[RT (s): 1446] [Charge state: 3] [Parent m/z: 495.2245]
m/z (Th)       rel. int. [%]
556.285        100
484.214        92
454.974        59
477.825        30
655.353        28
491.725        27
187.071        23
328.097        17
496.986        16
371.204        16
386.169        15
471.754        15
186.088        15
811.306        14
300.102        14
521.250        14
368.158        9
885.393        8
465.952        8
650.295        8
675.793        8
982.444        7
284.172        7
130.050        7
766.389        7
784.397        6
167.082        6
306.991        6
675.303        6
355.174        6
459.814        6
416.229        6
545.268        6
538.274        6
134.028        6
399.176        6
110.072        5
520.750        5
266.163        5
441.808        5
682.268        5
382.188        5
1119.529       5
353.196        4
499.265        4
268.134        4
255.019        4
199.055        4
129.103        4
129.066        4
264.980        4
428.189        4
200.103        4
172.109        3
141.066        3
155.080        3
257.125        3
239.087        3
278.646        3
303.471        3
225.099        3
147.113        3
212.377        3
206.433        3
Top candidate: GQAGEPC[Carbamidomethyl]EVGQSHK
Est. probability: 0.98
PTMs: carbamidomethylation on C7
Molecular formula: C59H94N20O23S
Mass error: -0.3 ppm
Matched intensity: 34%
Cleavages seen: 9 of 13
Protein: Protocadherin-12 (PCDH12, Q9NPG4)
Taxon: Homo sapiens
Residues whose order the peaks leave open: G1-Q2, G4-C7
Identified fragments: y5 556.285, y6 655.353, y3 371.204, internal-QAGE 386.169, b2 186.088, b8-H2O 811.306, y2 284.172, y7-H2O 766.389, y7 784.397, y5-H2O 538.274, imm. H 110.072, y2-H2O 266.163, b7-H2O 682.268, y3-H2O 353.196, y4 499.265, y1-H2O 129.103, b3 257.125, y5 2+ 278.646, y1 147.113

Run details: This sample is of Homo sapiens origin. The peptides come from proteins digested with trypsin. The spectra were recorded with HCD fragmentation.